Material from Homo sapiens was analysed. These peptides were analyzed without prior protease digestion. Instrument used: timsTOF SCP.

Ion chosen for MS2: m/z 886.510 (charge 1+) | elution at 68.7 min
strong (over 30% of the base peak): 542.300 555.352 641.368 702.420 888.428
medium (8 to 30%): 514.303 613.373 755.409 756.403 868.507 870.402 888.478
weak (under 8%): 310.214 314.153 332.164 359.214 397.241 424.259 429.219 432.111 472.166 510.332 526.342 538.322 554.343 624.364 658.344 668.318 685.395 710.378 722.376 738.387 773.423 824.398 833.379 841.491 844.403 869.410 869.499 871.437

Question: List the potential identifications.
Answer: SPFPLVNL
Confidence: firm

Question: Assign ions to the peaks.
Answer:
- 555.352: y_5
- 702.420: y_6
- 332.164: b_3
- 429.219: b_4
- 542.300: b_5
- 641.368: b_6
- 755.409: b_7
- 538.322: y_5-NH3
- 685.395: y_6-NH3
- 738.387: b_7-NH3
- 514.303: a_5
- 613.373: a_6
- 310.214: PLV internal
- 424.259: PLVN internal
- 554.343: PFPLV internal

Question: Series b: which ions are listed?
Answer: b3, b4, b5, b6 and b7.

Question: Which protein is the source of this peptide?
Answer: B-cell lymphoma 3 protein (BCL3, P20749), residues 99 to 106.